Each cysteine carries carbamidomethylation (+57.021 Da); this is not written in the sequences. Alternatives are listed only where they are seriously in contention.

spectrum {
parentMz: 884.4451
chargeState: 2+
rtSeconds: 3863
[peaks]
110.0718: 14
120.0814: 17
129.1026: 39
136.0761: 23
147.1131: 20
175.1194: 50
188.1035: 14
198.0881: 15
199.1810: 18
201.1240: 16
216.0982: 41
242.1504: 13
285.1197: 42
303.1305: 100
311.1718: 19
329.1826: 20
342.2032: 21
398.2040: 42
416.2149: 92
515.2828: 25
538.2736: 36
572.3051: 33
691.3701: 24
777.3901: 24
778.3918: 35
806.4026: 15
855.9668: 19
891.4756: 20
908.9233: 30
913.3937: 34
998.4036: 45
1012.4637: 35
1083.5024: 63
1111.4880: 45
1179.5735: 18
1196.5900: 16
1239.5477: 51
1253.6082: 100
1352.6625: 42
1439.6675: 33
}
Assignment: (+43.01)-TTGLVGLAVCNTPHER
Match confidence: almost certain, 99%
Modifications: carbamylation on the N-terminus; Elemental formula: C73H122N24O25S; Monoisotopic mass: 1766.8734 Da
Explained peaks: 175.1194 is y1 | 538.2736 is y4 | 913.3937 is y7 | 1012.4637 is y8 | 1083.5024 is y9 | 1196.5900 is y10 | 1253.6082 is y11 | 303.1305 is b3 | 416.2149 is b4 | 515.2828 is b5 | 572.3051 is b6 | 285.1197 is b3-H2O | 398.2040 is b4-H2O | 188.1035 is int(NT-CO) | 198.0881 is int(NT-H2O) | 216.0982 is int(NT) | 242.1504 is int(GLA) | 110.0718 is imm H

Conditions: The sample was sourced from Homo sapiens. The sample: material: bladder tissue; method: LC-MS/MS, Q Exactive HF. The peptides result from digestion with trypsin. Fragmentation method: HCD.